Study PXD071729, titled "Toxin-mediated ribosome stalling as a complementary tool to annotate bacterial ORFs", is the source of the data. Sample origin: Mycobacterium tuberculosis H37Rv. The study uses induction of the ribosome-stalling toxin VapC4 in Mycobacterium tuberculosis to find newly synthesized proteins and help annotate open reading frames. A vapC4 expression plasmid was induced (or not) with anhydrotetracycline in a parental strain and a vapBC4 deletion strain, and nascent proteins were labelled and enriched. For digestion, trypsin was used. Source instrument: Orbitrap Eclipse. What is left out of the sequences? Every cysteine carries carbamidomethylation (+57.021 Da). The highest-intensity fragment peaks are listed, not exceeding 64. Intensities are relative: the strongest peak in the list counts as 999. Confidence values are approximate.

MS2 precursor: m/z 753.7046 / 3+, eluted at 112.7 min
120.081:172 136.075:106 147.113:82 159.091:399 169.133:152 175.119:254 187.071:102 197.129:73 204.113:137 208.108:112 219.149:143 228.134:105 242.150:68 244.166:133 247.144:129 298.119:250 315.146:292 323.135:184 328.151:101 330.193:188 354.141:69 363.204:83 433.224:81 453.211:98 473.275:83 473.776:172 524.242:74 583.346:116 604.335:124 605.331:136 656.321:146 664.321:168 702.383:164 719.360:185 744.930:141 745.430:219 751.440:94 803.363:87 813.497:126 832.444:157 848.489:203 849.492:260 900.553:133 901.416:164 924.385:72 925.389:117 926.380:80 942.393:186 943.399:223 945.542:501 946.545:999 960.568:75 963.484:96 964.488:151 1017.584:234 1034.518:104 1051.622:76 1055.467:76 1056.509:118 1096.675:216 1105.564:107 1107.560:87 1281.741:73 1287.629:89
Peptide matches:
* QQNVADNGDIVAAMIDGEATVK (highly likely, 90%)
PTMs: none
Chemical formula: C93H155N27O36S
Monoisotopic mass: 2258.0849 Da
Error: +3.1 ppm
Explained intensity: 16%
Cleavages seen: 9 of 21
Protein match: LexA repressor (lexA, P9WHR7)
Organism: Mycobacterium tuberculosis
Labelled peaks:
- b9 13C, 943.40
- b9, 942.39
- y7, 719.36
- y8, 832.44
- y6, 604.34
- y11, 1105.56
- y10, 1034.52
- b4-NH3, 453.21
- y9, 963.48
- y1, 147.11
- b10, 1055.47
- b5-NH3, 524.24
- b9-H2O, 924.39
- b3-NH3, 354.14
Likely also present: VFWQPPPAPEIPK/2 at m/z 753.41, with y2 244.17, b2 247.14, b3 433.22, y5 583.35, y7 751.44, y8 848.49, y9 945.54